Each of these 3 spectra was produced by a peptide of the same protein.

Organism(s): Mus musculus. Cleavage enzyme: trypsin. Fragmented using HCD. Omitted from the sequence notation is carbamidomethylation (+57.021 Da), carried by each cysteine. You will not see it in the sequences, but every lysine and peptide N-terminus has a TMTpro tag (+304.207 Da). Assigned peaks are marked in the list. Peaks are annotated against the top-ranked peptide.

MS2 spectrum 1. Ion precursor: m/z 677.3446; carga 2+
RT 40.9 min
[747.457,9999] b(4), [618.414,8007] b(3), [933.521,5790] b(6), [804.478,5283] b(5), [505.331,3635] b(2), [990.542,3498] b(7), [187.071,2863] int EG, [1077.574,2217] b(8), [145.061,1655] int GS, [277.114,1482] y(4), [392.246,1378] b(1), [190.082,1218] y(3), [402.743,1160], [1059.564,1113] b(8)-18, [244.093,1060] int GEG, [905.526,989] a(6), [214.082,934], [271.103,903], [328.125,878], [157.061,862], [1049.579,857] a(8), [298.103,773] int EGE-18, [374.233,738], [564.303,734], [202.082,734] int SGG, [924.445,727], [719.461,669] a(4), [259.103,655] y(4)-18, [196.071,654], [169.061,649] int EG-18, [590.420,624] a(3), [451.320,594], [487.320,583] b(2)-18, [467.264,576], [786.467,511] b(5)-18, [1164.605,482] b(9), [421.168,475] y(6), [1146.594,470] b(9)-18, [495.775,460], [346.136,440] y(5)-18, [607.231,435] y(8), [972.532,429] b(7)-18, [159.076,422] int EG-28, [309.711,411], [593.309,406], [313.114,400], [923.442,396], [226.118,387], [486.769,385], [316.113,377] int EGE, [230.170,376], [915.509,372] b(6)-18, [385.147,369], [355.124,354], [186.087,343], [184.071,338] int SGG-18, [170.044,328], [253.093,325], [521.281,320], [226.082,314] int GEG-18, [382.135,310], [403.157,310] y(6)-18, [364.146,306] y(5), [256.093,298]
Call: SLLEGEGSSGGG - 99%

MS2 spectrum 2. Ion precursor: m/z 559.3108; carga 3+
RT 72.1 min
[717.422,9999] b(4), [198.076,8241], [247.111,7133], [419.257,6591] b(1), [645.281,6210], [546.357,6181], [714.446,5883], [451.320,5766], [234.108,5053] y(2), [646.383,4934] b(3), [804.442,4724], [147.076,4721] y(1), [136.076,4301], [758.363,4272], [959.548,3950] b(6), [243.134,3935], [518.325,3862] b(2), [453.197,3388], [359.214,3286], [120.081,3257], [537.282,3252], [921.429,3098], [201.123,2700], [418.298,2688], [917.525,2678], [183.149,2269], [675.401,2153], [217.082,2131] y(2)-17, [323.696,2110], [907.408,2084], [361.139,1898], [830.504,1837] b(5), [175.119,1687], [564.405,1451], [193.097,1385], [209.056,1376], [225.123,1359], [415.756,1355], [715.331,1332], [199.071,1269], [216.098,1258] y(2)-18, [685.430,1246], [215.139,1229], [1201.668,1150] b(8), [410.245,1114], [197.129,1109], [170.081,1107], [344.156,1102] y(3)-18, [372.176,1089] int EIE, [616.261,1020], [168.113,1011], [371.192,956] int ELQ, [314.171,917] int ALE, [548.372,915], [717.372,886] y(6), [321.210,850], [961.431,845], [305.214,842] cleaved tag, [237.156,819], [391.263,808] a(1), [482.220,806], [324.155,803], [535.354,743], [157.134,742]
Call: NVQALEIELQSQ - 99%

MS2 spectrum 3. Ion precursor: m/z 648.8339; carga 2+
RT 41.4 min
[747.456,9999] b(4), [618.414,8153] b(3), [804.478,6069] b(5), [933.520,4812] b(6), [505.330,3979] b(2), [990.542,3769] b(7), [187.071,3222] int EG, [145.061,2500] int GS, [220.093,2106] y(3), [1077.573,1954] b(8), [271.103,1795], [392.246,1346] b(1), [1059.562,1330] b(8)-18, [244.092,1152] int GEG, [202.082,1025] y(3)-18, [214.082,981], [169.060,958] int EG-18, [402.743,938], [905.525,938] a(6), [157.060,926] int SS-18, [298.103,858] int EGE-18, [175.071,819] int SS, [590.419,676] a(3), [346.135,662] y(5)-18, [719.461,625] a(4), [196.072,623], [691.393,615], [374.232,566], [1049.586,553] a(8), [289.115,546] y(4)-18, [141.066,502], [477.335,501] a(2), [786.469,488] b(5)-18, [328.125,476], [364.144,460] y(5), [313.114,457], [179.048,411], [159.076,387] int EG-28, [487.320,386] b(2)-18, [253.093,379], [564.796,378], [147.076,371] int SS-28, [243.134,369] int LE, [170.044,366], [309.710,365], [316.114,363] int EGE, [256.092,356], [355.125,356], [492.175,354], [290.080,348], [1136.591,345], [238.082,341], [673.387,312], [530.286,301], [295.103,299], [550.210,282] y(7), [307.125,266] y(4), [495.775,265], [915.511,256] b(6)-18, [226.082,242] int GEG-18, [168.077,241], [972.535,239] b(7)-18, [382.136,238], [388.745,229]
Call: SLLEGEGSSGG - 99%

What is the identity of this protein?
Keratin, type I cytoskeletal 10 (KRT10, P13645, Homo sapiens).

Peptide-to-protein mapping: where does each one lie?
NVQALEIELQSQ (371-382), SLLEGEGSSGG (451-461), SLLEGEGSSGGG (451-462).

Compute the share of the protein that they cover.
24/584 residues (4%).